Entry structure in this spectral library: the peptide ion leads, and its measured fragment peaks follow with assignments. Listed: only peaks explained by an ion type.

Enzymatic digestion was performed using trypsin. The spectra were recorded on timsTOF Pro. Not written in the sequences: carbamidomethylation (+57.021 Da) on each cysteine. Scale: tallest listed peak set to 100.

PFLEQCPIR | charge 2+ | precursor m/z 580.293
<peaks>
m/z: 217.130 | I: 31.1 = a2
m/z: 245.125 | I: 23.3 = b2
m/z: 385.247 | I: 38.5 = y3
m/z: 487.242 | I: 36.4 = b4
m/z: 545.286 | I: 28.1 = y4
m/z: 571.772 | I: 31.1 = precursor-NH3++
m/z: 673.339 | I: 29.9 = y5
m/z: 802.383 | I: 62.4 = y6
m/z: 915.464 | I: 100.0 = y7
m/z: 985.500 | I: 25.1 = b8
m/z: 1062.526 | I: 49.0 = y8
</peaks>
Probability correct: 99%

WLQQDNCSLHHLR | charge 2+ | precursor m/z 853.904
<peaks>
m/z: 288.200 | I: 27.4 = y2
m/z: 425.257 | I: 32.3 = y3
m/z: 428.221 | I: 37.1 = b3
m/z: 556.285 | I: 22.6 = b4
m/z: 562.315 | I: 97.1 = y4
m/z: 671.304 | I: 48.9 = b5
m/z: 695.822 | I: 27.7 = y11-NH3++
m/z: 704.329 | I: 100.0 = y11++
m/z: 760.858 | I: 59.4 = y12++
m/z: 762.434 | I: 46.0 = y6
m/z: 845.403 | I: 56.3 = precursor-NH3++
m/z: 1145.505 | I: 26.0 = b9
m/z: 1151.523 | I: 32.9 = y9
m/z: 1262.549 | I: 26.6 = y10-NH3
m/z: 1279.564 | I: 32.0 = y10
m/z: 1282.545 | I: 35.1 = b10
m/z: 1407.644 | I: 41.4 = y11
</peaks>
Probability correct: 99%